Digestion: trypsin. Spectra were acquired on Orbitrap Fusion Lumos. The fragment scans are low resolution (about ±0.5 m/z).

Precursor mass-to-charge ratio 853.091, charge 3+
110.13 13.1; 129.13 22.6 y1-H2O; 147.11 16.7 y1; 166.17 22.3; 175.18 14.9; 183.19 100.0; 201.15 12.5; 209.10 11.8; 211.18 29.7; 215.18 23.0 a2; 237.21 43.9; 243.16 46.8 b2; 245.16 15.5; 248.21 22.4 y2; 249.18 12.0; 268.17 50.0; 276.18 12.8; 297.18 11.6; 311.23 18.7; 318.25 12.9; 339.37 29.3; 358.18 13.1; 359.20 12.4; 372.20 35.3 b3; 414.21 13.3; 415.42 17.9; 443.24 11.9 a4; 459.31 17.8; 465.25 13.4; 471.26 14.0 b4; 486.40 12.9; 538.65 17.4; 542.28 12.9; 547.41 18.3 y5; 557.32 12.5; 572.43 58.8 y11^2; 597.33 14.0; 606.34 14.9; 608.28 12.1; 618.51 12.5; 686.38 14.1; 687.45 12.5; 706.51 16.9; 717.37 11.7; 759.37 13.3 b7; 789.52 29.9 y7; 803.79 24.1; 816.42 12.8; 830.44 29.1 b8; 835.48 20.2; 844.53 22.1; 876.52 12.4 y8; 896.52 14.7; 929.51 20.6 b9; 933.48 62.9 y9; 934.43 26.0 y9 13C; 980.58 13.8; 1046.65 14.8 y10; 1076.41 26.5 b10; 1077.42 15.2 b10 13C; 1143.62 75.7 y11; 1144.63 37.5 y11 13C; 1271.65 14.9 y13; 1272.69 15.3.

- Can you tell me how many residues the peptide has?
  25 residues in total.

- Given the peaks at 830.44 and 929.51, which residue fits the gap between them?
  For a gap of 99.07, the match is valine (V), with residue mass 99.07.

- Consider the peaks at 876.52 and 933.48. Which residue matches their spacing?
  Observed difference: 56.96. Matching residue: glycine (G). Residue mass: 57.02.

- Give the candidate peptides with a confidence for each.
  1. LEEVGC[Carbamidomethyl]AAVM[Oxidation]PLGAPIGSNQGLETK - almost certain, 99%

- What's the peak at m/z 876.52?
  m/z: 876.52 | Ion: y8 | Description: the last 8 residues (SNQGLETK), charge 1+

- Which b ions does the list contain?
  b2, b3, b4, b7, b8, b9 and b10.